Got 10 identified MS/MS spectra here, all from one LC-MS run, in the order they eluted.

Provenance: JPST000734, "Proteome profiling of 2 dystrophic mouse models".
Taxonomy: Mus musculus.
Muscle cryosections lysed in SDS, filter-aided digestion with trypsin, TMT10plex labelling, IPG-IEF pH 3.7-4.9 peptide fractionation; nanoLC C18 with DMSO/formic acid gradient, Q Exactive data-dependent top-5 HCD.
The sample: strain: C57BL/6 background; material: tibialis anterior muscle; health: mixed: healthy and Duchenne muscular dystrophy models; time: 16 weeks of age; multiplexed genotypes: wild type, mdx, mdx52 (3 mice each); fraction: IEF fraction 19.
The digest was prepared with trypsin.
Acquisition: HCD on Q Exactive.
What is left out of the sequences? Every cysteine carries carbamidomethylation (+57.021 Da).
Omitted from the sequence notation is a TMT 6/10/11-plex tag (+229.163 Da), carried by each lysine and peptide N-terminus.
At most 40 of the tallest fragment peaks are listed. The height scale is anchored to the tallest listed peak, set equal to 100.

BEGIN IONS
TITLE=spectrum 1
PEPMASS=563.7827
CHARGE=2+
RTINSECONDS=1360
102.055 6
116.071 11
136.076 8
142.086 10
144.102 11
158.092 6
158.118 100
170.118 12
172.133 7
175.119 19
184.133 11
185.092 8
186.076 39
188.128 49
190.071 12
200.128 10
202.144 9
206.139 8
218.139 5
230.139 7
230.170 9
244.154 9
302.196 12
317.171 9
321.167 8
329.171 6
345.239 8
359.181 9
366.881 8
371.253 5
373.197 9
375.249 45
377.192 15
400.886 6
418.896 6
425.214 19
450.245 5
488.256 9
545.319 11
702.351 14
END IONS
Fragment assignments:
  175.119 y1
  425.214 y3
  488.256 b2
  702.351 b4
  158.092 y1-NH3
  102.055 immonium E
  136.076 immonium Y
  230.170 cleaved tag
Proposed sequence: EEVDSYR
How sure: probable

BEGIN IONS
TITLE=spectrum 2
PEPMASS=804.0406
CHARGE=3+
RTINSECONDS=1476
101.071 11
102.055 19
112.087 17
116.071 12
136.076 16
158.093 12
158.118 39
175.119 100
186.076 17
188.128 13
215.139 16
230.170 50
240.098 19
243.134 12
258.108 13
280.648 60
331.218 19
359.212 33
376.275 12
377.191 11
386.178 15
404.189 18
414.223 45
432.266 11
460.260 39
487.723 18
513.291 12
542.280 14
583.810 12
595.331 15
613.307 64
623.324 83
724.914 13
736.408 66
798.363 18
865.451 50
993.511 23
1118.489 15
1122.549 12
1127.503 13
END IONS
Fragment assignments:
  175.119 y1
  404.189 y3
  280.648 y4++
  487.723 y8++
  359.212 b1
  460.260 b2
  623.324 b3
  736.408 b4
  865.451 b5
  993.511 b6
  1122.549 b7
  158.093 y1-NH3
  386.178 y3-H2O
  542.280 y4-H2O
  331.218 a1
  432.266 a2
  595.331 a3
  798.363 precursor-NH3+++
  215.139 int. IE-CO
  240.098 int. EQ-H2O
  243.134 int. IE
  258.108 int. EQ
  101.071 immonium Q
  102.055 immonium E
  112.087 immonium R-NH3
  136.076 immonium Y
  230.170 cleaved tag
Proposed sequence: ETYIEQEQGENANDRNDR
How sure: confident

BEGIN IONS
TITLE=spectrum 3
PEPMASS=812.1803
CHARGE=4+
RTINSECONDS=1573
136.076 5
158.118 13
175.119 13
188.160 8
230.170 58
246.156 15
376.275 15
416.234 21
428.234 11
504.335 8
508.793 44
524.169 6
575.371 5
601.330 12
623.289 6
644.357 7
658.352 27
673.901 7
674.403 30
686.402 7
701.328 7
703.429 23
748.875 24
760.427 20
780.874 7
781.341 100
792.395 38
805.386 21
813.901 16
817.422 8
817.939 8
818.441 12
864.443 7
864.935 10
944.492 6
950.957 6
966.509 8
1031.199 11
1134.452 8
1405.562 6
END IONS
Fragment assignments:
  376.275 y1
  504.335 y2
  575.371 y3
  703.429 y4
  674.403 y8++
  760.427 y10++
  416.234 b2
  508.793 b6++
  601.330 b8++
  658.352 b9++
  686.402 y4-NH3
  230.170 cleaved tag
Proposed sequence: ADAGKDANNPAENGDAKTDQAQK
How sure: probable

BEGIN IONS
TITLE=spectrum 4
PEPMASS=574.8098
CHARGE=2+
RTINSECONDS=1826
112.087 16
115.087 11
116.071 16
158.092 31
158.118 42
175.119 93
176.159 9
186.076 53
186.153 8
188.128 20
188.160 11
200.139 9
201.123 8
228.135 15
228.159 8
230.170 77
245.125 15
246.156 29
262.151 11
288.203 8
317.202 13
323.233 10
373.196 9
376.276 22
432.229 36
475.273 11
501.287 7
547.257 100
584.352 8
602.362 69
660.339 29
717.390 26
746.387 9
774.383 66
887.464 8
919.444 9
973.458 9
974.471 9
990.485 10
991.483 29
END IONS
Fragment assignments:
  175.119 y1
  262.151 y2
  602.362 y5
  717.390 y6
  317.202 b1
  432.229 b2
  547.257 b3
  660.339 b4
  774.383 b5
  887.464 b6
  158.092 y1-NH3
  245.125 y2-NH3
  584.352 y5-H2O
  746.387 a5
  200.139 int. LN-CO
  201.123 int. IS
  228.135 int. LN
  112.087 immonium R-NH3
  230.170 cleaved tag
Proposed sequence: SDDLNISR
How sure: confident

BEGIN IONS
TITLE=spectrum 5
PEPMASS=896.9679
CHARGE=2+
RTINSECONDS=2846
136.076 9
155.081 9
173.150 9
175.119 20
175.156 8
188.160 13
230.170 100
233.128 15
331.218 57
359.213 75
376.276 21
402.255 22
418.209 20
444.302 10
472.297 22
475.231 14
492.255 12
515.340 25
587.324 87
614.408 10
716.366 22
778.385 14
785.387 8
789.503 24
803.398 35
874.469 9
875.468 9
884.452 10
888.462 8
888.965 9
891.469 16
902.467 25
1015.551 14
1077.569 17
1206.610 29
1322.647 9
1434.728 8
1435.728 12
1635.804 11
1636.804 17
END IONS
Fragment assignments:
  175.119 y1
  492.255 y4
  778.385 y7
  891.469 y8
  1077.569 y10
  1206.610 y11
  1434.728 y13
  359.213 b1
  472.297 b2
  587.324 b3
  716.366 b4
  803.398 b5
  902.467 b6
  1015.551 b7
  418.209 y3-NH3
  475.231 y4-NH3
  785.387 b5-H2O
  884.452 b6-H2O
  331.218 a1
  444.302 a2
  874.469 a6
  888.462 precursor-NH3++
  155.081 int. GP
  136.076 immonium Y
  230.170 cleaved tag
  875.468 a6 iso1
  888.965 precursor-NH3++ iso1
  1435.728 y13 iso1
Proposed sequence: ELDESVLGQTGPYR
How sure: confident

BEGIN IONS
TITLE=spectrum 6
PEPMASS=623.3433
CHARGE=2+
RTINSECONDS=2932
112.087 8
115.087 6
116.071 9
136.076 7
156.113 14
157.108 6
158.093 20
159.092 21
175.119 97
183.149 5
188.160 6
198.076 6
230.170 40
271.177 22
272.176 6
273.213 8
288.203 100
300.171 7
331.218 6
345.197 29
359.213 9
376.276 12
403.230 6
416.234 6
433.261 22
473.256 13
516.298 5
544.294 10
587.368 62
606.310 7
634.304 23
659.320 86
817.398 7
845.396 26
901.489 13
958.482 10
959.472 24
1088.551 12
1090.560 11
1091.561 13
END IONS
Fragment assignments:
  175.119 y1
  288.203 y2
  587.368 y4
  901.489 y7
  345.197 b1
  473.256 b2
  544.294 b3
  659.320 b4
  845.396 b5
  958.482 b6
  157.108 y1-H2O
  158.093 y1-NH3
  271.177 y2-NH3
  516.298 a3
  272.176 int. WL-CO
  300.171 int. WL
  112.087 immonium R-NH3
  159.092 immonium W
  230.170 cleaved tag
Proposed sequence: DQADWLLR
How sure: confident

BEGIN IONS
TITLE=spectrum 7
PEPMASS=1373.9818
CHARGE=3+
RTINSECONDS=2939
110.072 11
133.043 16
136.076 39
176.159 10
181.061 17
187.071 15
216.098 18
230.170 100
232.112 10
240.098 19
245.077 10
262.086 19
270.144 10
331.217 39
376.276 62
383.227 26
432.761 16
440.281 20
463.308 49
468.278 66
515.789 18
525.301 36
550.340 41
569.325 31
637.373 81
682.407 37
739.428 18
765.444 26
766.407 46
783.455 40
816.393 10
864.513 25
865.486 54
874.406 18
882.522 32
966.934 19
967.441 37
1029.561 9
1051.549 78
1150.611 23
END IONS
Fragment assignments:
  376.276 y1
  463.308 y2
  550.340 y3
  637.373 y4
  766.407 y5
  865.486 y6
  1051.549 y8
  1150.611 y9
  331.217 b1
  468.278 b2
  569.325 b3
  682.407 b4
  783.455 b5
  882.522 b6
  1029.561 b7
  816.393 b12++
  966.934 b15++
  765.444 b5-H2O
  383.227 b5-H2O++
  864.513 b6-H2O
  432.761 b6-H2O++
  440.281 a2
  187.071 int. EG
  216.098 int. TN
  245.077 int. DE
  262.086 int. TC
  110.072 immonium H
  133.043 immonium C(cam)
  136.076 immonium Y
  230.170 cleaved tag
  967.441 b15++ iso1
Proposed sequence: THTLTVM[Oxidation]TDEQEDEGVYTCVATNEVGEVESSSK
How sure: confident

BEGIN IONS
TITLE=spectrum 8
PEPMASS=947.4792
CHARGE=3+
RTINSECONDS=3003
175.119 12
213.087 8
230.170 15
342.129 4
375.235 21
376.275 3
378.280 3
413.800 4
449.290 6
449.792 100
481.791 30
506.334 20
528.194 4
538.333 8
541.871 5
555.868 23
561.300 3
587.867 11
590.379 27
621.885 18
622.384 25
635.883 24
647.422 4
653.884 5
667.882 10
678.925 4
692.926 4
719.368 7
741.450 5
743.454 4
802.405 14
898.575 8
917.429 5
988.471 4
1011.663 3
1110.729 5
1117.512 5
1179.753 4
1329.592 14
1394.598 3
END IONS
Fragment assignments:
  175.119 y1
  375.235 y3
  561.300 y5
  719.368 y7
  481.791 b4++
  538.333 b5++
  587.867 b6++
  667.882 b7++
  802.405 y8-CH4SO
  917.429 y9-CH4SO
  988.471 y10-CH4SO
  1117.512 y11-CH4SO
  1329.592 y13-CH4SO
  898.575 b4-CH4SO
  1011.663 b5-CH4SO
  1110.729 b6-CH4SO
  342.129 int. PDE
  528.194 int. PDEAD
  230.170 cleaved tag
Proposed sequence: M[Oxidation]KLDIVCIPDEADM[Oxidation]GTADSLR
How sure: probable

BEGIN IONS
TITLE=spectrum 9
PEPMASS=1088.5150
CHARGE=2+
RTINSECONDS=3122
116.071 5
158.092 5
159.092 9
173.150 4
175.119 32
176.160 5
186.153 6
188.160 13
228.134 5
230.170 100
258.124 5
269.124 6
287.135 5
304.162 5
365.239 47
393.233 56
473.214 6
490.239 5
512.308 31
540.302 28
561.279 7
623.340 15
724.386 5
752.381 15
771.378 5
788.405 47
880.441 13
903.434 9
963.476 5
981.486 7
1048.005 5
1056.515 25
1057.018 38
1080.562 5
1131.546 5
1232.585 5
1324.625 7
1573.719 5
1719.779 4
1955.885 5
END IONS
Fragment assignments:
  175.119 y1
  304.162 y2
  490.239 y3
  561.279 y4
  788.405 y6
  903.434 y7
  1131.546 y9
  1232.585 y10
  393.233 b1
  540.302 b2
  158.092 y1-NH3
  287.135 y2-NH3
  473.214 y3-NH3
  771.378 y6-NH3
  623.340 b3-CH4SO
  752.381 b4-CH4SO
  880.441 b5-CH4SO
  981.486 b6-CH4SO
  1080.562 b7-CH4SO
  1324.625 b9-CH4SO
  365.239 a1
  512.308 a2
  1056.515 precursor-CH4SO++
  228.134 int. NL
  258.124 int. AW
  159.092 immonium W
  230.170 cleaved tag
  1057.018 precursor-CH4SO++ iso1
Proposed sequence: YFM[Oxidation]EQTVEDNLAWER
How sure: confident

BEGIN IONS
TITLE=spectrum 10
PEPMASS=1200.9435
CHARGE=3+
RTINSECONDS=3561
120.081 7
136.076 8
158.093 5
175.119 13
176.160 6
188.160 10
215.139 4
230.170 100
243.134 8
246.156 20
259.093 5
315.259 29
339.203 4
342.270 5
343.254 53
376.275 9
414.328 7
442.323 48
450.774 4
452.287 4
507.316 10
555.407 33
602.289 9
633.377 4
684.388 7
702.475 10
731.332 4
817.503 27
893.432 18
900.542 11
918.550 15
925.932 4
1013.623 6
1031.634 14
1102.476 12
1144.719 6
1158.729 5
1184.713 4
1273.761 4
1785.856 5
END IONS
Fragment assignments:
  175.119 y1
  246.156 y2
  343.254 b1
  442.323 b2
  555.407 b3
  702.475 b4
  817.503 b5
  918.550 b6
  1031.634 b7
  1144.719 b8
  1273.761 b9
  158.093 y1-NH3
  602.289 y6-CH4SO
  731.332 y7-CH4SO
  1102.476 y10-CH4SO
  1785.856 y14-CH4SO
  900.542 b6-H2O
  1013.623 b7-H2O
  315.259 a1
  414.328 a2
  215.139 int. TL
  243.134 int. LE
  259.093 int. EE
  684.388 int. PNKD
  120.081 immonium F
  136.076 immonium Y
  230.170 cleaved tag
Proposed sequence: IVLFDTLLEEYSVPNKDNQEESGM[Oxidation]EAR
How sure: probable